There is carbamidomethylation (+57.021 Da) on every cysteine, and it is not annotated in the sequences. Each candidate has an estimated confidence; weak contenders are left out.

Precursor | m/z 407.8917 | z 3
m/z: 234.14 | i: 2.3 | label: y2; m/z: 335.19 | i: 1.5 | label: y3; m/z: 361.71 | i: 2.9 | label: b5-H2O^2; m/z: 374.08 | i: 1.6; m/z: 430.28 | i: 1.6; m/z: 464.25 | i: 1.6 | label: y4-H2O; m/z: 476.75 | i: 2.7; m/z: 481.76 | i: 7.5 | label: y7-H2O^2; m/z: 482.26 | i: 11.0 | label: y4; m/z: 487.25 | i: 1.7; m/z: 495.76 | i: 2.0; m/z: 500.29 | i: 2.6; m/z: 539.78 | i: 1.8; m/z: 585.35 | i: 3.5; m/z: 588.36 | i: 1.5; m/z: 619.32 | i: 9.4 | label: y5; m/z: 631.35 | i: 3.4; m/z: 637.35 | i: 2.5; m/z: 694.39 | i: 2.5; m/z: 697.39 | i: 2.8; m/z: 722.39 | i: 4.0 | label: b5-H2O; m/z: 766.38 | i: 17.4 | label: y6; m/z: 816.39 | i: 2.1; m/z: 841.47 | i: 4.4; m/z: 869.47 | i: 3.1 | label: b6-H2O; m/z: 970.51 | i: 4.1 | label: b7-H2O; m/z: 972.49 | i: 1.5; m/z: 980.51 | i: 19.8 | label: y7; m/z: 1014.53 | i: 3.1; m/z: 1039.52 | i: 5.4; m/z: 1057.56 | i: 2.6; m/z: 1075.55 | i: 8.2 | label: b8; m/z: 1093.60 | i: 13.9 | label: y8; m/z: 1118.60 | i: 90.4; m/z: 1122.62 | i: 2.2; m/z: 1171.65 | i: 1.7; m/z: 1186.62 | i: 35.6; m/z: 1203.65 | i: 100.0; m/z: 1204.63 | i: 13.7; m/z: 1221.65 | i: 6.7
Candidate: QLK(hib)FHFTSK
Conf.: 90%
Could also be: none close
PTMs: hydroxyisobutyrylation on K3
Chemical formula: C58H88N14O15
Monoisotopic mass: 1220.6554 Da
Precursor mass error: -1.7 ppm
Matched intensity: 26%
Backbone bonds with an ion: 8 of 8

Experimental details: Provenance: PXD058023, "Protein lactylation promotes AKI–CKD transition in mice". The sample derives from Mus musculus. Enzyme: trypsin. The measurements were made on timsTOF Pro. Multiply charged fragments may be listed at their singly charged m/z, since the data were charge-deconvoluted.